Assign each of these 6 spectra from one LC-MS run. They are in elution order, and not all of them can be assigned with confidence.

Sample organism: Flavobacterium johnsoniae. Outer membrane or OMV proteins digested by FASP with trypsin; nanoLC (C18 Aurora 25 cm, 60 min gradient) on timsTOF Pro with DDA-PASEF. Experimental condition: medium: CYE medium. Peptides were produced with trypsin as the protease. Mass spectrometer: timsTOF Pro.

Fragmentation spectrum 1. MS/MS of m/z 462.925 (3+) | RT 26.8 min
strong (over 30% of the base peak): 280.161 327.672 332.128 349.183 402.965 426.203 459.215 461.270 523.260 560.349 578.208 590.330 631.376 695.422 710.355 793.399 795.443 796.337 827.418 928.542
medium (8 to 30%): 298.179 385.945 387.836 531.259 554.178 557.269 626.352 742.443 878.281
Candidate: NSEKPVTAVLGGSK (90%)
Elemental formula: C59H103N17O21
Theoretical neutral mass: 1385.7514 Da
Bonds covered: 4 of 13
Identified fragments: y5 461.270; y6 560.349; y7 631.376; y10 928.542; b4 459.215; b8 827.418

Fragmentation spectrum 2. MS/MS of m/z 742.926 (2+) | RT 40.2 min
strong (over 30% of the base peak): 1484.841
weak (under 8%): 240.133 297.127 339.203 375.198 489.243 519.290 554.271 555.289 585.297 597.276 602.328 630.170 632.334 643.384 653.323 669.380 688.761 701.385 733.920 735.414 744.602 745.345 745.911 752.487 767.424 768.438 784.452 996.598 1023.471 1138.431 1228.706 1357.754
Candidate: KQVDSLIVINNNK (90%)
Elemental formula: C64H113N19O21
Theoretical neutral mass: 1483.8358 Da
Bonds covered: 5 of 12
Identified fragments: y3 375.198; y4 489.243; y5 602.328; y6 701.385; y11 1228.706; b7 784.452; b9 996.598; y5-NH3 585.297; b2-NH3 240.133; b3-NH3 339.203; b7-NH3 767.424; parent-H2O^2 733.920; parent 1484.841

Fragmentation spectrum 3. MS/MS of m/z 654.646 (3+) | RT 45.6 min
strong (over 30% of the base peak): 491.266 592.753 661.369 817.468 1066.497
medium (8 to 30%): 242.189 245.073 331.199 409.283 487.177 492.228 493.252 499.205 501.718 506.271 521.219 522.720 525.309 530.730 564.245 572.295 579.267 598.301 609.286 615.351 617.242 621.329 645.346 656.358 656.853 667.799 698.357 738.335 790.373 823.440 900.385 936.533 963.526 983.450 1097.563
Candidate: LHNQDEYTGSGVGLALC(cam)K (90%)
Elemental formula: C83H132N24O29S
Theoretical neutral mass: 1960.9313 Da
Bonds covered: 5 of 17
Identified fragments: y4 491.266; y6 661.369; y8 817.468; b4 493.252; b7 900.385; y15-H2O^2 790.373; b9-NH3^2 521.219; b10-H2O^2 564.245; b11-H2O^2 592.753; internal NQDE 487.177

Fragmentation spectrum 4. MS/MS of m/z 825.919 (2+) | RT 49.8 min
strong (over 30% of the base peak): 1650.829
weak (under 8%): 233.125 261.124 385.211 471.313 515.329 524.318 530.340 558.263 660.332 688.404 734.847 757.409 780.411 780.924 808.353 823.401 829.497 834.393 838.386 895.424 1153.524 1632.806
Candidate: KANAIC(cam)VAYENLER (90%)
Elemental formula: C70H115N21O23S
Theoretical neutral mass: 1649.8195 Da
Bonds covered: 4 of 13
Identified fragments: y5 660.332; y6 823.401; y9 1153.524; b7 757.409; parent 1650.829

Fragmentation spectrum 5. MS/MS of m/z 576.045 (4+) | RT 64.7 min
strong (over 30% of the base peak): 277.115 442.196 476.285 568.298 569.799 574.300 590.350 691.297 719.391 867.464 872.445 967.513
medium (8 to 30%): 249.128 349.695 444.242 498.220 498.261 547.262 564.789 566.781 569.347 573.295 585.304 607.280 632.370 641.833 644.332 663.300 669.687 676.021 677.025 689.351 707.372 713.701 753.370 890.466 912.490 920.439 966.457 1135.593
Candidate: FEEEGVKVTFPATFESDKIK (90%)
Elemental formula: C106H161N23O34
Theoretical neutral mass: 2300.1576 Da
Bonds covered: 7 of 19
Identified fragments: y5 590.350; y6 719.391; y8 967.513; y10 1135.593; y10^2 568.298; y11^2 641.833; b2 277.115; b6 691.297; a2 249.128; a6 663.300; internal SDKI 444.242; internal KVTF 476.285

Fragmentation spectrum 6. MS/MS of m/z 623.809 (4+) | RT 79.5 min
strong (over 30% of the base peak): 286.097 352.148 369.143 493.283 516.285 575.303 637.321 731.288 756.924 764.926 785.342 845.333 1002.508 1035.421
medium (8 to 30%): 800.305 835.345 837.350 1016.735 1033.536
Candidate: NIDFDETEAAILEHIFEETKK (60%)
Identified fragments: y8^2 516.285; y13^2 764.926; b7 835.345; b9 1035.421